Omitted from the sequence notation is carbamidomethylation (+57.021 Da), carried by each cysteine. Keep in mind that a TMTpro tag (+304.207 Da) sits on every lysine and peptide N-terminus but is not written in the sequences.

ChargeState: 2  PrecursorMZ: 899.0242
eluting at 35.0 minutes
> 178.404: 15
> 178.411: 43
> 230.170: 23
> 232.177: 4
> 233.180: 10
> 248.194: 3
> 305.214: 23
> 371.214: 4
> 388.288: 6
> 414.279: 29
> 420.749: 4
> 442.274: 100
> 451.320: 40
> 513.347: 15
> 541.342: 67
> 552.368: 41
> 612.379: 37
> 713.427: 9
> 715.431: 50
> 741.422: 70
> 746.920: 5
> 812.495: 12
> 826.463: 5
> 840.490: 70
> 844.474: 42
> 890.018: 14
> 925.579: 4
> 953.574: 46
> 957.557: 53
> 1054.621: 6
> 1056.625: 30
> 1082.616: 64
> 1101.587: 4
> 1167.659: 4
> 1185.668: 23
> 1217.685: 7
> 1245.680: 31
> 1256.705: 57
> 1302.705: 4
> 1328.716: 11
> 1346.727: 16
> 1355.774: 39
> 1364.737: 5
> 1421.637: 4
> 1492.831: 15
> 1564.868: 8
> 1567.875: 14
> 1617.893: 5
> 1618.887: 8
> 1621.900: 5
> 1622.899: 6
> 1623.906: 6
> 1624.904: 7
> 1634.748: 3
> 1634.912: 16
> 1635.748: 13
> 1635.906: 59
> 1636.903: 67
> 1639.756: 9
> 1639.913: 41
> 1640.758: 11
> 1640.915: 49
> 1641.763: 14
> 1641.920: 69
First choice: HVAEVLEYTK
Confidence: almost certain, 99%
Mods: only the fixed ones
Elemental formula: C70[13C]14H135N15[15N]4O23
Theoretical neutral mass: 1796.0329 Da
Intensity explained: 65%
Precursor neutral mass: 1796.034 Da
Stretches of unproven order: none
Interpreted peaks: {"451.320": "y1", "552.368": "y2", "715.431": "y3", "844.474": "y4", "957.557": "y5", "1056.625": "y6", "1185.668": "y7", "1256.705": "y8", "1355.774": "y9", "442.274": "b1", "541.342": "b2", "612.379": "b3", "741.422": "b4", "840.490": "b5", "420.749": "b5^2", "953.574": "b6", "1082.616": "b7", "1245.680": "b8", "1346.727": "b9", "826.463": "y4-H2O", "1167.659": "y7-H2O", "1328.716": "b9-H2O", "414.279": "a1", "513.347": "a2", "713.427": "a4", "812.495": "a5", "925.579": "a6", "1054.621": "a7", "1217.685": "a8", "890.018": "prec-H2O^2", "305.214": "cleaved tag"}

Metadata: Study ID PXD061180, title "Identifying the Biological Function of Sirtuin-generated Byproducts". Species: Homo sapiens. Digested with trypsin. The fragmentation method was HCD, and the measurements were made on Orbitrap Fusion Lumos.